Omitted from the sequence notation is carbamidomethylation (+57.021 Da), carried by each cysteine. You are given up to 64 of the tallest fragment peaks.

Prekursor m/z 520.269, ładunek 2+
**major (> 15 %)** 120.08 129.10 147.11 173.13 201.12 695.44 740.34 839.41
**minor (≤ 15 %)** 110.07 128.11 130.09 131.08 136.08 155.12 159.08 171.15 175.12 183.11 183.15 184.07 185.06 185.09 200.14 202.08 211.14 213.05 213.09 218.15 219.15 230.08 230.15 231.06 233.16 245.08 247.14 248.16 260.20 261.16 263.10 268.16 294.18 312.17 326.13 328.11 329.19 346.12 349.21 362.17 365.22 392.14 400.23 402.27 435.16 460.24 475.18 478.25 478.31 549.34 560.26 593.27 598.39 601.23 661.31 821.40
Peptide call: TVVFDETTK (0.99)
Modifications: none
Molecular formula: C46H74N10O17
Calculated monoisotopic mass: 1038.5233 Da
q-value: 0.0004
Marked peaks:
  120.08 F immonium
  129.10 y1-H2O
  130.09 y1-NH3
  147.11 y1
  173.13 a2
  183.11 b2-H2O
  201.12 b2
  219.15 internal VF-CO
  230.15 y2-H2O
  245.08 internal DE
  247.14 internal VF
  248.16 y2
  263.10 internal FD
  328.11 internal DET-H2O
  346.12 internal DET
  349.21 y3
  362.17 internal VFD
  392.14 internal FDE
  460.24 y4-H2O
  478.25 y4
  593.27 y5
  740.34 y6
  821.40 y7-H2O
  839.41 y7

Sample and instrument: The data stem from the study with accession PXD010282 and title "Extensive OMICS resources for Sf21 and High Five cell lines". Species in the dataset: Spodoptera frugiperda and Trichoplusia ni. Sample conditions: strain: Sf21; material: cells; extract: tryptic peptides, high pH reversed-phase prefractionated; method: MaxQuant Andromeda peak list, HCD FTMS. Digestion enzyme: trypsin. Fragments with a clear isotope pattern were recalculated as singly charged ions.